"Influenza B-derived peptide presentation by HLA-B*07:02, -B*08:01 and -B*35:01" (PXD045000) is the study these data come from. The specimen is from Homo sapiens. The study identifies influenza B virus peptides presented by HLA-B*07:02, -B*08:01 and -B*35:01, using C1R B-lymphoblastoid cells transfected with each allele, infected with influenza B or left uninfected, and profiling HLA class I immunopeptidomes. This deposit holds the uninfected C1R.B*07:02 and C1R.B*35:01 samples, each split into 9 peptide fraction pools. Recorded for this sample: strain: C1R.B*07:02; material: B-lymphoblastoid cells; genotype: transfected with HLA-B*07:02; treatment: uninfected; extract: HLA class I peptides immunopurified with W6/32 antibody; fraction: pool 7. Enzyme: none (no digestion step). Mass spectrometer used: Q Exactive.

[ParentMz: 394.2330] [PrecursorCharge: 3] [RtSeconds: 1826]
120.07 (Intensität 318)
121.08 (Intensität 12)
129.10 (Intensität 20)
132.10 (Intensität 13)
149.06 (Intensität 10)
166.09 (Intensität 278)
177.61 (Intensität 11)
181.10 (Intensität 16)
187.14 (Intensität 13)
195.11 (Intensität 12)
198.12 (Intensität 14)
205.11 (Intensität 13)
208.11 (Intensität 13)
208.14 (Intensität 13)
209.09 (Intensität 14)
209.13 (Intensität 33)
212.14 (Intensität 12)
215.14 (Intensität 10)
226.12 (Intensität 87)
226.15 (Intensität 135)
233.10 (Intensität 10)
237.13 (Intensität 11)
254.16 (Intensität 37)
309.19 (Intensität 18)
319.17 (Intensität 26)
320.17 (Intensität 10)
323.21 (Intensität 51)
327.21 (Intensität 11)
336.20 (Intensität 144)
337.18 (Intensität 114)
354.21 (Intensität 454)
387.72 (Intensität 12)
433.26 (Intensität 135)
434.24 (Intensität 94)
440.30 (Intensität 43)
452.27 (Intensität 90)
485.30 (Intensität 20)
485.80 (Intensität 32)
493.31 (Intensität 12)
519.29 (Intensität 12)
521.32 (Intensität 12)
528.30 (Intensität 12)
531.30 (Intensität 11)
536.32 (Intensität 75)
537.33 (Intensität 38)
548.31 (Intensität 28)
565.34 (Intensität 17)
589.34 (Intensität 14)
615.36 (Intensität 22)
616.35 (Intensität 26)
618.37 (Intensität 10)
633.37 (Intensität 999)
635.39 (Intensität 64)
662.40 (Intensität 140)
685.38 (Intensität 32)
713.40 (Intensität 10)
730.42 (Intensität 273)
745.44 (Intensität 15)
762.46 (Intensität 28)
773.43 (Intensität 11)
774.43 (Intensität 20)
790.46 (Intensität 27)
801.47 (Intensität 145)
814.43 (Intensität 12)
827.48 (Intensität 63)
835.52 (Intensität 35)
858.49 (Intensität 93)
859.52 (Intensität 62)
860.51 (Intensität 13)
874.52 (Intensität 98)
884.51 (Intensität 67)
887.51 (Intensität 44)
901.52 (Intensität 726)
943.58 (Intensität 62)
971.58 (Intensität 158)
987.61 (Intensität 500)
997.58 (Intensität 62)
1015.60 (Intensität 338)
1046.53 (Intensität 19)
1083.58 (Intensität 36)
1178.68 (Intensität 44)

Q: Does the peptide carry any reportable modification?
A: No modification to report.

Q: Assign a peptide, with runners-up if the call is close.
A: KPQPPPRTLF [secure]

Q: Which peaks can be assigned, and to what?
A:
633.37,y5
987.61,a9
354.21,b3
1015.60,b9
166.09,y1
730.42,y6
801.47,b7
336.20,b3-18
662.40,internal PPPRTL
433.26,b4-18
226.15,b2
337.18,b3-17
434.24,b4-17
226.12,internal PQ
536.32,y4
884.51,b8-18
827.48,y7
254.16,internal PR
209.13,b2-17
548.31,b5
616.35,y5-17
615.36,y5-18
565.34,internal PPRTL
198.12,internal PQ-28
208.14,b2-18
187.14,internal TL-28
195.11,internal PP
519.29,y4-17
177.61,b3^2
713.40,y6-17
215.14,internal TL

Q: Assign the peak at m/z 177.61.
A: You are looking at b3^2 at m/z 177.61, which corresponds to the first 3 residues (KPQ), charge 2+.

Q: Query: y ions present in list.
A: y1, y4, y5, y6 and y7.

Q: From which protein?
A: Homeobox protein HMX3 (HMX3, A6NHT5), residues 47 to 56.

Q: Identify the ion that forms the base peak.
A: m/z 633.37, ion y5, the last 5 residues (PRTLF), charge 1+.